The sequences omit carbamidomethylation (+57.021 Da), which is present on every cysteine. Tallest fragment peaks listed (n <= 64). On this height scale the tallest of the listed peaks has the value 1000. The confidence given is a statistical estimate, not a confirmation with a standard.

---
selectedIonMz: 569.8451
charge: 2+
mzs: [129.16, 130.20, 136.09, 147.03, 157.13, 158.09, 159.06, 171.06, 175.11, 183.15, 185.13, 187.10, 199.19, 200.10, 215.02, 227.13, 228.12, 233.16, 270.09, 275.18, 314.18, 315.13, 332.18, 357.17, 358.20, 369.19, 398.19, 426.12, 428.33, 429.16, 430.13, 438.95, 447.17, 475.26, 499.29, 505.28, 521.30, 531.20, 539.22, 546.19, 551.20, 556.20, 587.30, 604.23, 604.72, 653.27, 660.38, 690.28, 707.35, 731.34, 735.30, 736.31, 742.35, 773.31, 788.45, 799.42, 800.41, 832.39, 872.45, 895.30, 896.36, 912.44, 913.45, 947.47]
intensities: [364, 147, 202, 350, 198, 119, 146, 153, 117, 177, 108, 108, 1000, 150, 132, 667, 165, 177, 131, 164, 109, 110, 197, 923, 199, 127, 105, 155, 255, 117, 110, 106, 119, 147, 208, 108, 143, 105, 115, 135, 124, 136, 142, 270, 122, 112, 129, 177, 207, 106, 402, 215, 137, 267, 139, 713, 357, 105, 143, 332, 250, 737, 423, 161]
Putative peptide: ILLGNEAAPLK
How sure: 99%
Modified residues: none
Chemical formula: C52H91N13O15
Explained intensity: 45%
Cleavages seen: 7 of 10
Protein: Peptidase M16C associated (Tery_1179, Q116N7)
Location: 319-329
Protein's organism: Trichodesmium erythraeum
Peak assignments:
129.16	y1-18
147.03	y1
199.19	a2
227.13	b2
357.17	y3
358.20	y3 isotope
369.19	a4
428.33	y4
499.29	y5
742.35	y7
799.42	y8
800.41	y8 isotope
912.44	y9
913.45	y9 isotope

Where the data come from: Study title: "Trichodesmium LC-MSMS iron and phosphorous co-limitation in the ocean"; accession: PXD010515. Species: Trichodesmium erythraeum IMS101. Trichodesmium erythraeum IMS101 was grown under replete, iron-limited, phosphorus-limited and Fe/P co-limited conditions. Cell lines had been selected under 380 or 750 ppm CO2 for about 7 years. The study compares label-free proteomes across nutrient and CO2 treatments with three biological replicates each. Recorded for this sample: strain: IMS101. The proteins had been digested by trypsin. MS instrument: Orbitrap Fusion. Fragments were measured at unit resolution, so match them within 0.5 m/z.